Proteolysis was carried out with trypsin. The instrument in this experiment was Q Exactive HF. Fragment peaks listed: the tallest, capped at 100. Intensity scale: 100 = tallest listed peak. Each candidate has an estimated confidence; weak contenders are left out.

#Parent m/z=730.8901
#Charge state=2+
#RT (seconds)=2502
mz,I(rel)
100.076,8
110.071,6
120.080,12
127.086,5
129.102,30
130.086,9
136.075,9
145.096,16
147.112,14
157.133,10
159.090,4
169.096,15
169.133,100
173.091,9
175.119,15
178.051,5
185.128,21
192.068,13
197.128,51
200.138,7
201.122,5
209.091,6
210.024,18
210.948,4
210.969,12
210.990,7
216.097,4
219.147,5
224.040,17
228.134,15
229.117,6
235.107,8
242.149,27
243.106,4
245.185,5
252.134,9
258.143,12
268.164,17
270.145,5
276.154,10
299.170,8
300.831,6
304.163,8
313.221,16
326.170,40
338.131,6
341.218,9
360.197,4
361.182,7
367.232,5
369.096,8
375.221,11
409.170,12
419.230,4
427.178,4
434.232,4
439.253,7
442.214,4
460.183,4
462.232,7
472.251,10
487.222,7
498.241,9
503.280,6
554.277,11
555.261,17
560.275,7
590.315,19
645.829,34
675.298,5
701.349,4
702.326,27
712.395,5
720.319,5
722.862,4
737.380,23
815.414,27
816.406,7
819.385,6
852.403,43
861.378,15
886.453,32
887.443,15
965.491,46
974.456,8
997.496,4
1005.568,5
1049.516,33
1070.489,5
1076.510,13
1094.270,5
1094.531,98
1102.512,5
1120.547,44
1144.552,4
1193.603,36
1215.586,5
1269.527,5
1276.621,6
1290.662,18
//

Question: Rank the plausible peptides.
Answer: {"LAGVAYALFGHGER": 0.90}

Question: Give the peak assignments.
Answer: 110.071 (Imm-H); 120.080 (Imm-F); 136.075 (Imm-Y); 157.133 (a2); 175.119 (y1); 185.128 (b2); 228.134 (internal-AGV); 242.149 (b3); 299.170 (internal-AGVA); 304.163 (y2); 313.221 (a4); 341.218 (b4); 361.182 (y3); 419.230 (internal-AYAL); 498.241 (y4); 555.261 (y5); 702.326 (y6); 815.414 (y7); 886.453 (y8); 1049.516 (y9); 1120.547 (y10)
Apparently also in the isolation window: ATPVELDFSQVEK, 2+, precursor 731.88. Ions: 147.112 (y1); 173.091 (b2); 270.145 (b3); 276.154 (y2); 375.221 (y3); 503.280 (y4); 590.315 (y5); 737.380 (y6); 852.403 (y7); 965.491 (y8); 1094.531 (y9); 1193.603 (y10); 1290.662 (y11)